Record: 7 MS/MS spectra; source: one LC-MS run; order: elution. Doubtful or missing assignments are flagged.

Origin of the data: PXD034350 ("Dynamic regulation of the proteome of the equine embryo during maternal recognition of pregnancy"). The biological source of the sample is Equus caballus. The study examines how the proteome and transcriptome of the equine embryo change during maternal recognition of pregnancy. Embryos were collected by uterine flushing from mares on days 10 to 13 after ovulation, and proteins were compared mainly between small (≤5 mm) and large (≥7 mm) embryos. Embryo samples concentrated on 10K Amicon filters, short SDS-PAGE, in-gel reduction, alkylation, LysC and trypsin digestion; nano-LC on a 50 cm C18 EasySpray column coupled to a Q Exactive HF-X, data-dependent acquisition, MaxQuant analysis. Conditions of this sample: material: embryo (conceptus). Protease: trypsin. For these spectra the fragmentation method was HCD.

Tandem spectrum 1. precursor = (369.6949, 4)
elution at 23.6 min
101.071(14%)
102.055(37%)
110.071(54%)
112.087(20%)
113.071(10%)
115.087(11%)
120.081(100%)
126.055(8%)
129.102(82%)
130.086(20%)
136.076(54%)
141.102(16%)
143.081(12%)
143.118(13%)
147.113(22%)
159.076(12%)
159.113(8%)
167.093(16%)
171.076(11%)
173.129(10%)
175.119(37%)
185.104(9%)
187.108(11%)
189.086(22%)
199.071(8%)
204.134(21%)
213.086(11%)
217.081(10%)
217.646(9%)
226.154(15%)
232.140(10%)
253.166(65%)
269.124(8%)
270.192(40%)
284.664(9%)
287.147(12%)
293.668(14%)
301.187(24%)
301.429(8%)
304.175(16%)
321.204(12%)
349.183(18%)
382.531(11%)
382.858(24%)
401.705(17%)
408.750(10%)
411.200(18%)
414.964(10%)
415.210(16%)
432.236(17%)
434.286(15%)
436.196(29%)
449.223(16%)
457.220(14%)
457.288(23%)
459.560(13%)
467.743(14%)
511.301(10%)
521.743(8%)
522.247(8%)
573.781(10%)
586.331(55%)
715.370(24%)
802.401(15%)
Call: no reliable match

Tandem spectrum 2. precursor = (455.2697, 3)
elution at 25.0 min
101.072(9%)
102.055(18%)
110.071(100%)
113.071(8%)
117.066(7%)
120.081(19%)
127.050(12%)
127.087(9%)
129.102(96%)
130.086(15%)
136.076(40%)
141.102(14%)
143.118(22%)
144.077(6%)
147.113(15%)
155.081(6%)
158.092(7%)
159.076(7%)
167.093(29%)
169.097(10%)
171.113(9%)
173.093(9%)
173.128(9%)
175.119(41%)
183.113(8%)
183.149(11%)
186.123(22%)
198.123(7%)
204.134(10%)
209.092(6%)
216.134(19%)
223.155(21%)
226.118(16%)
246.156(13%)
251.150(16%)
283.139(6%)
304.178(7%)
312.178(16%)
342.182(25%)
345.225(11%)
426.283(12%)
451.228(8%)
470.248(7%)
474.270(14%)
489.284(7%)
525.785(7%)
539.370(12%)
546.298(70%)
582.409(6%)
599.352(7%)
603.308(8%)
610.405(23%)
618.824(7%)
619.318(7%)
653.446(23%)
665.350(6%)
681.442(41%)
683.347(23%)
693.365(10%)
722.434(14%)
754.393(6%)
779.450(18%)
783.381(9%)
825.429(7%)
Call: [+57.0215]-RVLIAAHGNSLR
Conf.: 60%
Other contenders: nothing close
Assigned peaks: immonium H at 110.071; y5 at 546.298; b6 at 681.442; y1 at 175.119; y6++ at 342.182; y6 at 683.347; b5 at 610.405; a6 at 653.446; b4 at 539.370; b3 at 426.283; y4 at 489.284; y8 at 825.429; y1-NH3 at 158.092; a5 at 582.409; y6-H2O at 665.350; y7 at 754.393

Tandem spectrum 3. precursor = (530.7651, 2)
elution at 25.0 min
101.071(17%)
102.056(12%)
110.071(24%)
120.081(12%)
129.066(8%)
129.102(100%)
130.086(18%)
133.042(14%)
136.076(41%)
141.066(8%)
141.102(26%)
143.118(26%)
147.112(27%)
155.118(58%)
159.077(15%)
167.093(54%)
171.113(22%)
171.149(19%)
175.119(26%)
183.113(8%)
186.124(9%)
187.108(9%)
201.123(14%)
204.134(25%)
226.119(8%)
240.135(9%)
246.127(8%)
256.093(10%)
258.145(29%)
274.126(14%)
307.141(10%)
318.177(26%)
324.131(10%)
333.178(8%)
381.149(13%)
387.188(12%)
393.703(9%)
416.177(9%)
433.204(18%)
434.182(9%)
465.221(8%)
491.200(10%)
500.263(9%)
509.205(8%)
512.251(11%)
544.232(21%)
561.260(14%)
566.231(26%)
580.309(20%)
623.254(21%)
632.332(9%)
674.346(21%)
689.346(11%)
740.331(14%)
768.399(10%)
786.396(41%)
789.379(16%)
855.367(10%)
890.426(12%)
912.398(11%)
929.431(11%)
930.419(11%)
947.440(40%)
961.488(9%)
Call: IGTDIQDNK[+57.0215]
Conf.: 35%
Other contenders: IGTDIQD[+57.0215]NK, 15%
Localization is not certain.
Assigned peaks (top candidate): y8 at 947.440; y2 at 318.177; a2 at 143.118; y1 at 204.134; b2 at 171.113; y5 at 674.346; y4-NH3 at 544.232; y3 at 433.204; immonium Q at 101.071; y6 at 789.379; y4 at 561.260; b4 at 387.188; y7 at 890.426; y8-H2O at 929.431; y8-NH3 at 930.419; y1-H2O at 186.124; y1-NH3 at 187.108; y3-NH3 at 416.177; y8-H2O++ at 465.221

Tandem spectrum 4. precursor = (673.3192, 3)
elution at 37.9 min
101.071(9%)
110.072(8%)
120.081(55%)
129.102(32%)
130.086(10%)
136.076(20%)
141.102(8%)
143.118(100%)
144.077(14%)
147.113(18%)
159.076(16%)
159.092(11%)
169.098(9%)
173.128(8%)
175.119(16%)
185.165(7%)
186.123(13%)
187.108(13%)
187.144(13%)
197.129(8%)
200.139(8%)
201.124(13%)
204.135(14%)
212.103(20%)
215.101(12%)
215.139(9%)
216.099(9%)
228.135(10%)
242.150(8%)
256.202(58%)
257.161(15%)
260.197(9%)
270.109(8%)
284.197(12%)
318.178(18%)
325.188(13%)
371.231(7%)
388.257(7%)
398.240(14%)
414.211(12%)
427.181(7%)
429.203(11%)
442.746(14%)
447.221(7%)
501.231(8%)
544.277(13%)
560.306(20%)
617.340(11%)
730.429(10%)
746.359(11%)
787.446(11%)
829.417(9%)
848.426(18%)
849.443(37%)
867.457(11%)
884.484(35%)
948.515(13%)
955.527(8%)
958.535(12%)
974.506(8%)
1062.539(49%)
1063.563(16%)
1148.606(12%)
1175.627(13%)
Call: DATNVGDEGGFAPNILENK[+57.0215]
Conf.: 20%
Other contenders: DATNVGDEGGFAPNILE[+57.0215]NK, 10%
Localization is not certain.
Assigned peaks (top candidate): immonium F at 120.081; y7 at 884.484; y4 at 560.306; y2 at 318.178; a2 at 159.076; y7++ at 442.746; y1 at 204.135; internal PNI at 325.188; y1-NH3 at 187.108; y1-H2O at 186.123; y7-NH3 at 867.457; y8 at 955.527; b3-H2O at 270.109; b5 at 501.231; y3 at 447.221

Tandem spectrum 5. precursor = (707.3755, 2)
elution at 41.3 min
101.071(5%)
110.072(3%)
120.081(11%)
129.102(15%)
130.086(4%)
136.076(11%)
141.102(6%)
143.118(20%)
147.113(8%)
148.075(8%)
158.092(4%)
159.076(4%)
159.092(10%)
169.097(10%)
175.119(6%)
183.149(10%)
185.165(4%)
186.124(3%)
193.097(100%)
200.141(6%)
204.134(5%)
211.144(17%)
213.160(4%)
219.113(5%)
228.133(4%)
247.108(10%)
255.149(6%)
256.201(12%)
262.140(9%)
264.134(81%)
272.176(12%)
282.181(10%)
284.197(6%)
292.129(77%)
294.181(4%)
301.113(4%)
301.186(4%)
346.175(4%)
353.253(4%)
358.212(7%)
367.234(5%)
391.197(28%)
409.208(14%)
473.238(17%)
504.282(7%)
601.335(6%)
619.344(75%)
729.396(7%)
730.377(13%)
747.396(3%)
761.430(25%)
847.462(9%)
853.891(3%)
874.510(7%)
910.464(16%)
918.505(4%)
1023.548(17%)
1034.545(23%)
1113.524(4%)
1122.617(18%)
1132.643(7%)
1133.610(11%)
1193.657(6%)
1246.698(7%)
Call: [+57.0215]-YAVLYQPLFDK
Conf.: 85%
Other contenders: nothing close
Elemental formula: C69H100N14O18
Mass error: +1.7 ppm
Intensity explained: 69%
Bond coverage: 9 of 10
Residues the ladder does not order: P7-L8
Assigned peaks: a1 at 193.097; a2 at 264.134; b2 at 292.129; y5 at 619.344; b3 at 391.197; y9 at 1122.617; internal PLFD at 473.238; y8 at 1023.548; internal PL at 211.144; y7 at 910.464; y1-H2O at 129.102; y3 at 409.208; y6-NH3 at 730.377; immonium F at 120.081; immonium Y at 136.076; internal PL-CO at 183.149; y2 at 262.140; y1 at 147.113; y6-H2O at 729.396; b4 at 504.282; internal PLF at 358.212; internal AVL at 284.197; y5-H2O at 601.335; y10 at 1193.657; immonium Q at 101.071; internal VL-CO at 185.165; y1-NH3 at 130.086; internal VL at 213.160; y6 at 747.396

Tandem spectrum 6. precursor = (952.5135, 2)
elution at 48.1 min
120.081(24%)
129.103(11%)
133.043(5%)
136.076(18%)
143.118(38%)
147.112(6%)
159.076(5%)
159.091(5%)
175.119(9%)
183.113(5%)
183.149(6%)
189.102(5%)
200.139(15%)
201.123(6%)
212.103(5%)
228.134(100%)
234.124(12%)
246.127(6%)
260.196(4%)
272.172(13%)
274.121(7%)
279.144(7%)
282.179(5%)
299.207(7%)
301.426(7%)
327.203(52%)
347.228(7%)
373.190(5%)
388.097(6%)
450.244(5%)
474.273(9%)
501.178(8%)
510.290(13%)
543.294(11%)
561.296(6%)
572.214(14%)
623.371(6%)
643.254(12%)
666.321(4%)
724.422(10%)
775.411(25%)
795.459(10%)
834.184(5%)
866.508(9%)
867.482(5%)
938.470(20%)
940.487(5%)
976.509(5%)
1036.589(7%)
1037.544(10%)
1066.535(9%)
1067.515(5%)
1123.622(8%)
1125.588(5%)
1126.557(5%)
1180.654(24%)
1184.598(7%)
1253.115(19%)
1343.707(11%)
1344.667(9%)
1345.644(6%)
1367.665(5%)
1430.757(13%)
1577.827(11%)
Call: [+57.0215]-IGVFSYGSGLAATLYSLK
Conf.: 70%
Other contenders: nothing close
Assigned peaks: b2 at 228.134; b3 at 327.203; a1 at 143.118; y12 at 1180.654; immonium F at 120.081; immonium Y at 136.076; a2 at 200.139; y14 at 1430.757; y4 at 510.290; b5-H2O at 543.294; y13 at 1343.707; y15 at 1577.827; y1-H2O at 129.103; y6 at 724.422; y7 at 795.459; b4 at 474.273; y8 at 866.508; y11 at 1123.622; a3 at 299.207; y3 at 347.228; y10 at 1036.589; y1 at 147.112; internal SL at 201.123; y5 at 623.371; b5 at 561.296; internal SL-H2O at 183.113; y2 at 260.196

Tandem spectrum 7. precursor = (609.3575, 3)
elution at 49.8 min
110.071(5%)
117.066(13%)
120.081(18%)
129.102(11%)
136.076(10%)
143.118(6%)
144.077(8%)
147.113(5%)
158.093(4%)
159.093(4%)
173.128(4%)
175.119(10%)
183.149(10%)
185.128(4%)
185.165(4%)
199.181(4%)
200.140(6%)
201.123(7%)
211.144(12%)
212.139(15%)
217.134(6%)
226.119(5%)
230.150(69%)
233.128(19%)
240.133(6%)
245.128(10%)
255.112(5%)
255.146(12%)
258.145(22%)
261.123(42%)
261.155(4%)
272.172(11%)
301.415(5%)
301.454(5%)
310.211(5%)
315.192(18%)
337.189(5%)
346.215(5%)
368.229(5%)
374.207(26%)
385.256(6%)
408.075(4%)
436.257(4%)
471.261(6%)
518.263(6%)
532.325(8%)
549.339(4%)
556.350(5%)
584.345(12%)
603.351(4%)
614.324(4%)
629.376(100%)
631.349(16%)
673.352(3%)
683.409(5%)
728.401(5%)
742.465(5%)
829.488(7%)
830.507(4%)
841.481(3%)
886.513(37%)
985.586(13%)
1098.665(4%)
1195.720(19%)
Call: [+57.0215]-SLPYLPLVGSLPFLPR
Conf.: 70%
Other contenders: nothing close
Assigned peaks: y5 at 629.376; a2 at 230.150; internal PY at 261.123; y8 at 886.513; internal LPY at 374.207; b2 at 258.145; internal PY-CO at 233.128; y11 at 1195.720; y5++ at 315.192; immonium F at 120.081; b5 at 631.349; a1 at 117.066; y9 at 985.586; y2-NH3 at 255.146; internal PYLPL at 584.345; internal LP at 211.144; y2 at 272.172; internal LP-CO at 183.149; internal PF at 245.128; y1 at 175.119; immonium Y at 136.076; y4 at 532.325; y7 at 829.488; internal SL at 201.123; b2-H2O at 240.133; b4 at 518.263; y3 at 385.256; internal PYLP at 471.261; internal PF-CO at 217.134; internal PYLPLV at 683.409; b6 at 728.401; b3-H2O at 337.189; internal PLV at 310.211; y6 at 742.465; y3-NH3 at 368.229; internal SL-CO at 173.128; y10 at 1098.665; y1-NH3 at 158.093; prec-H2O+++ at 603.351; b7 at 841.481